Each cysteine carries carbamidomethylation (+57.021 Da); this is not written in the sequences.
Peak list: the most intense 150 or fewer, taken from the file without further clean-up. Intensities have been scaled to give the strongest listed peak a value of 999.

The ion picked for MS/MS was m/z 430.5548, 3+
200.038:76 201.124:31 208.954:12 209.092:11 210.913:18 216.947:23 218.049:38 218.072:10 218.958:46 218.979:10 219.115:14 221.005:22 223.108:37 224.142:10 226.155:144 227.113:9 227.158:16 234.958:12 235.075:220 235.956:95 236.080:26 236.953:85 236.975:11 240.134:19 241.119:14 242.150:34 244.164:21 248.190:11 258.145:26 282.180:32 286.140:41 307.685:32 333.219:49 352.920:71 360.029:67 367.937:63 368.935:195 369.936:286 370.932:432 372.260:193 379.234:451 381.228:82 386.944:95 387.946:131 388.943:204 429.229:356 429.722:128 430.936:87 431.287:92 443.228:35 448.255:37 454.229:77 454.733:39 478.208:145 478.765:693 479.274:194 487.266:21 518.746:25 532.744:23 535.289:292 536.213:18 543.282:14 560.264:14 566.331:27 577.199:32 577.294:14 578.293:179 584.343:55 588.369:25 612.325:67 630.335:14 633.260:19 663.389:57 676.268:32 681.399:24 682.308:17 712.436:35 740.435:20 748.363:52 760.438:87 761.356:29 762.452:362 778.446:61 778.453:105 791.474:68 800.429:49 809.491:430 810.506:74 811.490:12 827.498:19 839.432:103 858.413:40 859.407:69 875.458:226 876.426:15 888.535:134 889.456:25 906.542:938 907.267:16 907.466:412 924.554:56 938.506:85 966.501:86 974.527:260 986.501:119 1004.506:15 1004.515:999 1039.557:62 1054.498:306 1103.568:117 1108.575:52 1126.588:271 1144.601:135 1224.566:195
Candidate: GEVPPKET[+79.9663]PKK
Confidence: confident
Mods: phosphorylation on T8
Theoretical neutral mass: 1288.6428 Da
Precursor mass error: -0.2 ppm
Share of listed intensity explained: 29%
Cleavages seen: 5 of 10
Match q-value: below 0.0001
Protein: MARCKS-related protein (MARCKSL1, P49006)
Position in protein: 78-88
Peak annotations:
a3 258.145
b3 286.140
y3 372.260
y7²⁺ 454.229
y7²⁺ isotope 454.733
int. PKET[+79.9663] 536.213
y9-H2O²⁺ 543.282
y5-H3PO4 584.343
int. PPKET[+79.9663] 633.260
y5 682.308
y6-H3PO4 712.436
int. PKET[+79.9663]PK 761.356
y7-H3PO4 809.491
y7-H2O 889.456
y8-H3PO4 906.542
y7 907.466
y8-H2O 986.501
y8 1004.515
y9 1103.568

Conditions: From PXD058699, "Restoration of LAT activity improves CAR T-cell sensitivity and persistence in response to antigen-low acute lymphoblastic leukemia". Material from Homo sapiens was analysed. Proteolysis: trypsin. For these measurements the instrument was Q Exactive HF-X. These are deconvoluted peaks, so an ion of higher charge, the precursor included, can appear at its 1+ m/z.